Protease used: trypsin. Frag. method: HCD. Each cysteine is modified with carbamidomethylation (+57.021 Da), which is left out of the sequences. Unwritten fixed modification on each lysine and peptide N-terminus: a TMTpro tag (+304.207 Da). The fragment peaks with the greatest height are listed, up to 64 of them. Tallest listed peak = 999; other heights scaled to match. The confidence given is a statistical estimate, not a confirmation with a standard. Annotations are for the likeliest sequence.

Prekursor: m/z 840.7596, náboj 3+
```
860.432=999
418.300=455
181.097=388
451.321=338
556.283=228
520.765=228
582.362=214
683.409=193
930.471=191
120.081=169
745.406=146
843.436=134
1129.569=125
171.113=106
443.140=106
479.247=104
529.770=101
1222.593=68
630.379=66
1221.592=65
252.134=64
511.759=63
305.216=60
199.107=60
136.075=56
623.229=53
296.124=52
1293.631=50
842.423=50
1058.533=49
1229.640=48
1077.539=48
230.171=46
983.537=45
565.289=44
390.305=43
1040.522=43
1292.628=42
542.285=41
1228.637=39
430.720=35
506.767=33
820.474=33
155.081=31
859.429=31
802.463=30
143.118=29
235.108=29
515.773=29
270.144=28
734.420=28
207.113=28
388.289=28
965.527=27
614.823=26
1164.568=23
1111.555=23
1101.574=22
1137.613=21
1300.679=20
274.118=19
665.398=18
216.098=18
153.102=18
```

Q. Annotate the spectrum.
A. {"y1 +K": 451.321, "y2 +M": 582.362, "y3 +T": 683.409, "y4 +C": 843.436, "y5 +S": 930.471, "y6 +F": 1077.539, "y7 +S": 1164.568, "y8 +G": 1221.592, "y9 +A": 1292.628, "b1 +L": 418.300, "b3 +PD": 630.379, "b4 +D": 745.406, "b5 +D": 860.432, "b7 +PT": 1058.533, "b8 +A": 1129.569, "b9 +V": 1228.637, "y3-H2O": 665.398, "b5-H2O": 842.423, "b7-H2O": 1040.522, "b8-H2O": 1111.555, "a1": 390.305, "a8": 1101.574, "internal AV-CO": 143.118, "internal AV": 171.113, "internal PT-H2O": 181.097, "internal PT": 199.107, "internal SF-CO": 207.113, "internal AGS": 216.098, "internal SF": 235.108, "internal PTA-H2O": 252.134, "internal PTA": 270.144, "internal PDDD": 443.140, "imm(F)": 120.081, "tag ion": 305.216, "y8 13C": 1222.593, "b9 13C": 1229.640, "y9 13C": 1293.631}

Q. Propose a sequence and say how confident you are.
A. LPDDDPTAVAGSFSCTMK (high)

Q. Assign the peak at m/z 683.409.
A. m/z: 683.409 | Ion: y3 | Description: the last 3 residues (TMK), charge 1+

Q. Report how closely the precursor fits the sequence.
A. Compared with the calculated m/z (840.7584), the error amounts to +1.5 ppm.

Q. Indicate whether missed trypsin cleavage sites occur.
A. Missed sites: 0.

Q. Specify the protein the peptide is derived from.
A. Coatomer subunit gamma-2 (COPG2, Q9UBF2), residues 709 to 726.